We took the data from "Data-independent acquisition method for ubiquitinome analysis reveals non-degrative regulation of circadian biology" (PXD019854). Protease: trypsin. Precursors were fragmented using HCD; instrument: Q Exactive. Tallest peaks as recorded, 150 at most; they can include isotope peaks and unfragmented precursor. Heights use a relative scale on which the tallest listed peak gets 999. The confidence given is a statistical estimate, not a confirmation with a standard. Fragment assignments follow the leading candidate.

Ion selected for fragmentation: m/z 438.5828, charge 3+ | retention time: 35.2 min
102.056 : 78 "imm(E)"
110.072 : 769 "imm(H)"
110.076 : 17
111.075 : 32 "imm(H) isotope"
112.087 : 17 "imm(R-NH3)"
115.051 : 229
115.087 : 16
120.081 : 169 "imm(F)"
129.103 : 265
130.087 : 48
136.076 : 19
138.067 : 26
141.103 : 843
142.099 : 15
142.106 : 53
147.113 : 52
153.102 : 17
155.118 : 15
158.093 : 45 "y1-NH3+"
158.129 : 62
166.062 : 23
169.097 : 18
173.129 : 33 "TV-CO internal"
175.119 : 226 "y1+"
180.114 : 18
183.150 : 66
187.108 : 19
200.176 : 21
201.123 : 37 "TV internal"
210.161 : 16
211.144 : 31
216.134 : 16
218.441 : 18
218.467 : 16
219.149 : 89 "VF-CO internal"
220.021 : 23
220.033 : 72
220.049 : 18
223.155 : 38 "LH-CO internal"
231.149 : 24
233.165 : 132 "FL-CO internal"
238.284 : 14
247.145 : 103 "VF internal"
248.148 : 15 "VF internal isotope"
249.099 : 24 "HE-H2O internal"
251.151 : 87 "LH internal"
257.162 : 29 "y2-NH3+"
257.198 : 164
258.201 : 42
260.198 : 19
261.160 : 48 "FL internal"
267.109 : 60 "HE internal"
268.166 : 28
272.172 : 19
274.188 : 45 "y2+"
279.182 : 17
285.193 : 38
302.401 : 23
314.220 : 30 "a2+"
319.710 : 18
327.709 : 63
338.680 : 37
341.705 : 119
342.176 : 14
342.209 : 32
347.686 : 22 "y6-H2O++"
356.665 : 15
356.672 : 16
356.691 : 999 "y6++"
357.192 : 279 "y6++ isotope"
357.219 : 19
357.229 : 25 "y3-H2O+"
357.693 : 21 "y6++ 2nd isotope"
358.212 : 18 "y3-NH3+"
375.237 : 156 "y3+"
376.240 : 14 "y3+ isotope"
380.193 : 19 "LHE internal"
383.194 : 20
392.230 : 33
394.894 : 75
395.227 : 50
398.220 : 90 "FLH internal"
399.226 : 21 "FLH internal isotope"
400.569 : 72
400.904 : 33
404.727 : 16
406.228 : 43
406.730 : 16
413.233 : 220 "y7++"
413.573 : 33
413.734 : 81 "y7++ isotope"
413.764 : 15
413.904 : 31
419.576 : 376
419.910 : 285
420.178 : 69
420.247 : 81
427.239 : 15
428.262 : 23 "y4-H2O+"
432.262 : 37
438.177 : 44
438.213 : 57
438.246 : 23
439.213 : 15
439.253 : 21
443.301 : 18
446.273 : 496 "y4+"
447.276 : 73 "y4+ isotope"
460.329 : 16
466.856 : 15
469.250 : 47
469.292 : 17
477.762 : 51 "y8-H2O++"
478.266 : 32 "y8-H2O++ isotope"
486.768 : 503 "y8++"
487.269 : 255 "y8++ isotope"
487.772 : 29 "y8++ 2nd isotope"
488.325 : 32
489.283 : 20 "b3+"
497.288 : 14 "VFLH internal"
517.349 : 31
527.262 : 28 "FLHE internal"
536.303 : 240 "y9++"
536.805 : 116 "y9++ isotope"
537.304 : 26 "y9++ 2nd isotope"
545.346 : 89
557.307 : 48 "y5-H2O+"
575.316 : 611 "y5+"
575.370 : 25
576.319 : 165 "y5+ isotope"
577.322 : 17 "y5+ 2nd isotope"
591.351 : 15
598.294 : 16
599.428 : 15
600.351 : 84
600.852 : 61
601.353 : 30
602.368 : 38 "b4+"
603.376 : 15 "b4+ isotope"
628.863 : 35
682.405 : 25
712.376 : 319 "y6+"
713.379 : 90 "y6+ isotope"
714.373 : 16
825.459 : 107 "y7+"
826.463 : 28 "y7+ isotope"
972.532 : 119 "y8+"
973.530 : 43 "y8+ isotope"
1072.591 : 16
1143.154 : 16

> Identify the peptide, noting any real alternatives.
{"K(gg)VFLHEATVR": 0.99}

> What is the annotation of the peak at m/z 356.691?
The ion at m/z 356.691 is y6++, corresponding to the last 6 residues (HEATVR), charge 2+.